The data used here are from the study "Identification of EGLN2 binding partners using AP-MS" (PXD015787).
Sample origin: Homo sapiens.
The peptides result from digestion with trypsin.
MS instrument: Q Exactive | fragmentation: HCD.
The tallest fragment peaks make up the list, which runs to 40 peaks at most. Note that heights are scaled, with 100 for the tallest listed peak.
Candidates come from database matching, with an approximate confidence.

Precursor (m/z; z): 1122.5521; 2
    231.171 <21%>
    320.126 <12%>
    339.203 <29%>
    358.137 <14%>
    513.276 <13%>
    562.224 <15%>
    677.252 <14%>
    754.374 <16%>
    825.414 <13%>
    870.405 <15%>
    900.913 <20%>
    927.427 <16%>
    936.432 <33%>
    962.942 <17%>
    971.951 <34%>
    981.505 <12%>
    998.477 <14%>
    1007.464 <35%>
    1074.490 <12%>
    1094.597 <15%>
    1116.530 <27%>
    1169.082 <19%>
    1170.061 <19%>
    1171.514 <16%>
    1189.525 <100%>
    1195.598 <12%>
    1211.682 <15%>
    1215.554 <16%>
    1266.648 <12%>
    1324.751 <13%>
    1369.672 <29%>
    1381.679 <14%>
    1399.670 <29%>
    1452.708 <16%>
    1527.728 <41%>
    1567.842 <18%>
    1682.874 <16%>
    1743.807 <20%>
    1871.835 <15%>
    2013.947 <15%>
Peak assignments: 231.171 y2+ +LV; 1211.682 y12+; 1324.751 y13+ +L; 1567.842 y16+ +GGE; 1682.874 y17+ +D; 320.126 b3+ +DGF; 562.224 b6+ +GGQ; 677.252 b7+ +D; 1189.525 b12+; 1399.670 b14+ +PL; 1527.728 b15+ +Q; 1743.807 b17+ +SE; 900.913 b18++ +G; 1871.835 b19+ +A; 936.432 b19++; 971.951 b20++ +A; 2013.947 b21+ +A; 1007.464 b21++; 1171.514 b12-H2O+; 927.427 b19-H2O++; 962.942 b20-H2O++; 998.477 b21-H2O++; 339.203 internal PLQ; 358.137 internal GGQD
Suggested sequence: DGFGGQDGGELRPLQSEGAAALV
Confidence: 0.99
Other possibilities: none
Elemental formula: C95H150N28O35; Monoisotopic mass: 2243.0818 Da; Mass error: +3.5 ppm; Intensity explained: 69%; Cleavages seen: 13 of 22; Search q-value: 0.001; From protein: Prolyl hydroxylase EGLN2 (EGLN2, Q96KS0); Protein positions: 78-100; Protein's organism: Homo sapiens; Observed mass: 2243.090 Da; Specificity: one end was not made by the enzyme